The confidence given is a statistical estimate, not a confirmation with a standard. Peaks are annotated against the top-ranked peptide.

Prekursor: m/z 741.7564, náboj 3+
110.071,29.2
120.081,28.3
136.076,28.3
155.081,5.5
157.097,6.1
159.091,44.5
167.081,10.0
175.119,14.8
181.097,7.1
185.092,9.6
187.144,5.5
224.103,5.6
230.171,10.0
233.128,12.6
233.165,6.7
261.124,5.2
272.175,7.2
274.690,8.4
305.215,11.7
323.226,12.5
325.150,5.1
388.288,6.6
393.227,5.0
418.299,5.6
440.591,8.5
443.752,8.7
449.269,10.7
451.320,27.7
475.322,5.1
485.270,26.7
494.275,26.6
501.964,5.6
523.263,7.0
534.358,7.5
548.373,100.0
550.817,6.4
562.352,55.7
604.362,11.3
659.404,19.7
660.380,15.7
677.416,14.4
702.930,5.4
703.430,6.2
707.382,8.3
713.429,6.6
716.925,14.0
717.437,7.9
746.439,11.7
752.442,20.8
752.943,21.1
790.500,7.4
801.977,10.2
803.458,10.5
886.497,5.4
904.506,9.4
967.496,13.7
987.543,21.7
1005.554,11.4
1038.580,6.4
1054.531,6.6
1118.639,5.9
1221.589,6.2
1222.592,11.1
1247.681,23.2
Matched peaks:
451.32	y1
548.37	y2
274.69	y2++
677.42	y3
790.50	y4
660.38	y8++
449.27	b2
562.35	b3
659.40	b4
746.44	b5
803.46	b6
904.51	b7
1005.55	b8
1118.64	b9
1247.68	b10
886.50	b7-H2O
987.54	b8-H2O
534.36	a3
157.10	PS-CO internal
167.08	PS-H2O internal
185.09	PS internal
159.09	immonium W
305.22	cleaved tag
Top hit: (tmtpro)-GSLPSGTTIEWLEPK(tmtpro)
How sure: almost certain
Modifications: a TMTpro tag on the N-terminus and a TMTpro tag on K15
Molecular formula: C89[13C]14H165N19[15N]4O30
Bond coverage: 13 of 14
Organism: Homo sapiens
Measured neutral mass: 2222.247 Da
Order not shown by the fragments: G1-S2

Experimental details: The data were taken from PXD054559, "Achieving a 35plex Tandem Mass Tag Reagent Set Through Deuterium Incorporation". Origin (species): Homo sapiens. The sample: material: cells. Digest: trypsin. Fragmentation type: HCD.